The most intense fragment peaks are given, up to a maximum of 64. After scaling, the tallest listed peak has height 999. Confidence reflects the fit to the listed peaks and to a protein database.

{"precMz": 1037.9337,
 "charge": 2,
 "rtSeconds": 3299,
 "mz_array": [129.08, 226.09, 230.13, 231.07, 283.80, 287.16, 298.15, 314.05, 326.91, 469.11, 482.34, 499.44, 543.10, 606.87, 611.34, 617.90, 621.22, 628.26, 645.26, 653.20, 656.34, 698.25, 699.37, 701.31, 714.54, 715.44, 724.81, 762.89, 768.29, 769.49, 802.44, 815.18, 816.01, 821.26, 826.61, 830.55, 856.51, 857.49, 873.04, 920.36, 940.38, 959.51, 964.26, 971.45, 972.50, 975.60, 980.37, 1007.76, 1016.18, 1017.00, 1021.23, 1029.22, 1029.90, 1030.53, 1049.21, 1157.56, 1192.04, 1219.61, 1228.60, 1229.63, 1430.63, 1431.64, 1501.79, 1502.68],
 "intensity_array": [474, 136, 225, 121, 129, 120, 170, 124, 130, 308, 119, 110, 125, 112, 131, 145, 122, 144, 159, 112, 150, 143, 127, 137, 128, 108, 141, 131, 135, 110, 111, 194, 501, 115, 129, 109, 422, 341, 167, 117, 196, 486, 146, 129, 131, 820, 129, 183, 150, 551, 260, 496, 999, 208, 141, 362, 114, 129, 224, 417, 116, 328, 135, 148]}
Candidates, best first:
- (+43.01)-DATDKASDAWDSASEYGSR (possible)
Precursor neutral mass: 2073.853 Da
Ion assignments: 482.34 = y4+, 611.34 = y5+, 698.25 = y6+, 856.51 = y8+, 971.45 = y9+, 1157.56 = y10+, 1228.60 = y11+, 1430.63 = y13+, 1501.79 = y14+, 873.04 = y16++, 230.13 = b2+, 645.26 = b6+, 1219.61 = b11+, 628.26 = b6-NH3+, 1029.22 = p-H2O++, 1029.90 = p-NH3++, 1502.68 = y14+ isotope

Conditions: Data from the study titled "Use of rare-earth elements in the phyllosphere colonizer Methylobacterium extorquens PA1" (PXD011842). The sample material stems from Methylorubrum extorquens PA1. Experimental condition: strain: PA1; material: bacterial cells; setting: in planta (Arabidopsis thaliana phyllosphere). Digest: trypsin. Instrument: Orbitrap Fusion (fragmentation by HCD). Expect fragment mass errors of up to 0.5 m/z.